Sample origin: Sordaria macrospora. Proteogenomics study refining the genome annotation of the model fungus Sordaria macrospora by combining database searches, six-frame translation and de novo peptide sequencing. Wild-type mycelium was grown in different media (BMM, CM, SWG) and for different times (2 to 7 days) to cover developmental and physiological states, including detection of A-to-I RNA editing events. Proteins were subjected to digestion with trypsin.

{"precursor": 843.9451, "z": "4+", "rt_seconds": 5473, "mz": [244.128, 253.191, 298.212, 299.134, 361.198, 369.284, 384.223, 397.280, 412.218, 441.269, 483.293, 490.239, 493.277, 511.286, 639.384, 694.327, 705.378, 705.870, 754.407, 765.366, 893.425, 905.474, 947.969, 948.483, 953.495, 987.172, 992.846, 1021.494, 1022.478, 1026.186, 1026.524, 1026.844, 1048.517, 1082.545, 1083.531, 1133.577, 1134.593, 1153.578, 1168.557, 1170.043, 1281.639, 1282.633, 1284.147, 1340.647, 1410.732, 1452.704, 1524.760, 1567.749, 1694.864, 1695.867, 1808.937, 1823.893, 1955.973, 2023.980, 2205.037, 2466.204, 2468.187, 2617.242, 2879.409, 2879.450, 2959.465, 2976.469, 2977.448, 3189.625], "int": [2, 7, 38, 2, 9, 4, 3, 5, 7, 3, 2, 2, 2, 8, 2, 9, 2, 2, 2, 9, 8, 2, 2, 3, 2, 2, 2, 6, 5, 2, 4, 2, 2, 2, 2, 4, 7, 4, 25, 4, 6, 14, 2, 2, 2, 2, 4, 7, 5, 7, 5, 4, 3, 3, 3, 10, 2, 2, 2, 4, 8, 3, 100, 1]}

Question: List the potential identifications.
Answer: ALIVPGSGLVKDQAEAEGLDKIFQQAGFEWR (99%)

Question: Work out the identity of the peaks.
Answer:
361.198	y2
490.239	y3
694.327	y5
765.366	y6
893.425	y7
1021.494	y8
1168.557	y9
1281.639	y10
705.378	y11^2
1524.760	y12
1694.864	y14
1823.893	y15
947.969	y16^2
2023.980	y17
2466.204	y21
2879.450	y26
2976.469	y27
992.846	y27^3
298.212	b3
397.280	b4
2205.037	y19-H2O
2959.465	y27-NH3
369.284	a4
244.128	KD internal
299.134	PGSG internal
412.218	PGSGL internal
511.286	PGSGLV internal
1695.867	y14 isotope

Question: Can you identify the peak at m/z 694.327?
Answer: It is y5 at m/z 694.327: the last 5 residues (GFEWR), charge 1+.

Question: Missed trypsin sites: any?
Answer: Missed cleavages: 2; C-terminal to K11 and K21.

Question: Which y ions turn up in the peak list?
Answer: y2, y3, y5, y6, y7, y8, y9, y10, y11, y12, y14, y15, y16, y17, y21, y26 and y27.